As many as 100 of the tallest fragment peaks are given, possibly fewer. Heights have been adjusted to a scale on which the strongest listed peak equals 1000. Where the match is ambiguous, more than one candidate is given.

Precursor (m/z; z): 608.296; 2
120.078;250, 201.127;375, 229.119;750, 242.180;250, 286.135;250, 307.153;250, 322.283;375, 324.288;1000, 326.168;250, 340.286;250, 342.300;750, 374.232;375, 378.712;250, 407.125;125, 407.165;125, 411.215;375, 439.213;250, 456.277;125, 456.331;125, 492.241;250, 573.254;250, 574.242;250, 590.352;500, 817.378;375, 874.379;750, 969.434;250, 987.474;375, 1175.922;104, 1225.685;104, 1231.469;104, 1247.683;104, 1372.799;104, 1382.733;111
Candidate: DLIGMLHEC[Carbamidomethyl]K
Estimated confidence: 0.90
Other contenders: none in contention
Calculated monoisotopic mass: 1214.5788 Da
Matched intensity: 31%
Backbone bonds with an ion: 4 of 9
Observed mass: 1214.577 Da
Identified fragments: 229.12 b(2)+, 874.38 y(7)+, 201.13 a(2)+, 817.38 y(6)+, 987.47 y(8)+, 439.21 internal GMLH, 573.25 y(4)+

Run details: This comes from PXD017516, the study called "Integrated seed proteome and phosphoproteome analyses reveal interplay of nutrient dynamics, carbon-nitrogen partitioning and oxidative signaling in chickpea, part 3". The sample material stems from Cicer arietinum. Phosphoproteome study of chickpea seeds across three sequential developmental phases (nutrient synthesis, accumulation and utilization), spanning the photoheterotrophic developing seed to mature and germinating seeds. TiO2-enriched phosphopeptides from each phase were analysed in triplicate. Phenol extraction with methanolic ammonium acetate precipitation, TFE-based in-solution trypsin digestion, TiO2 phosphopeptide enrichment; LC-MS/MS on TripleTOF 6600. Digested with trypsin. Data acquired on TripleTOF 6600.